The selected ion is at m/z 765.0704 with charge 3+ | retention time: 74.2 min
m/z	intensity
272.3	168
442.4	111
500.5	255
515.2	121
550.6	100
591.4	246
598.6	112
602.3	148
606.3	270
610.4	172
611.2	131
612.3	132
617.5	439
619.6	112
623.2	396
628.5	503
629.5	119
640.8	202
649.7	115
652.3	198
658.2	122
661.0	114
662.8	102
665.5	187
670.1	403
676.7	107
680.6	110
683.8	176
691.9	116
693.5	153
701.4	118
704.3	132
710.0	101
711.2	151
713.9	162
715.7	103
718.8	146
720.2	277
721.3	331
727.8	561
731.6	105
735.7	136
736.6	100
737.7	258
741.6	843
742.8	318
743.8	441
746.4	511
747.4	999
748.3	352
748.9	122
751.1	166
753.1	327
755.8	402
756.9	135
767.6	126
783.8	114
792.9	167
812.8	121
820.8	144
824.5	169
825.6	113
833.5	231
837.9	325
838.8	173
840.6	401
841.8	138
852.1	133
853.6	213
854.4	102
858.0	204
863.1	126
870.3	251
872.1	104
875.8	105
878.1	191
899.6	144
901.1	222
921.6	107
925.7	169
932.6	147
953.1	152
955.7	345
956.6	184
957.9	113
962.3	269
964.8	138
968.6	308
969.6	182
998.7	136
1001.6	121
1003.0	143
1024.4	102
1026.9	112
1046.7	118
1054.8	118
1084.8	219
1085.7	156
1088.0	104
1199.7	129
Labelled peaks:
741.6	y6
727.8	b13++
628.5	y5
670.1	b12++
840.6	y7
623.2	y16+++
955.7	y8
721.3	y12++
742.8	y6 iso1
968.6	b9
962.3	b17++
500.5	y4
870.3	y15++
1084.8	y9
853.6	b8
956.6	y8 iso1
969.6	b9 iso1
272.3	y2
1085.7	y9 iso1
612.3	b6
629.5	y5 iso1
Peptide: [Gln->pyro-Glu]-QLSDQGKLDKLEDVLQEVPR (99%)
Modifications: cyclisation to pyroglutamate on the N-terminus
Molecular formula: C99H165N27O35
Theoretical neutral mass: 2292.1961 Da
Share of listed intensity explained: 32%
Cleavages seen: 13 of 19
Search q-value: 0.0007
Protein: Oxaloacetate decarboxylase, alpha subunit (SAMN02745229_02299, A0A1M5ZJA4)
Position in protein: 315-334
Organism: Butyrivibrio fibrisolvens
Measured neutral mass: 2292.189 Da

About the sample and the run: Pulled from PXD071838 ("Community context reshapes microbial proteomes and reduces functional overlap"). For digestion, trypsin was used. Method used for fragmentation: CID. The fragment scans are low resolution (about ±0.5 m/z).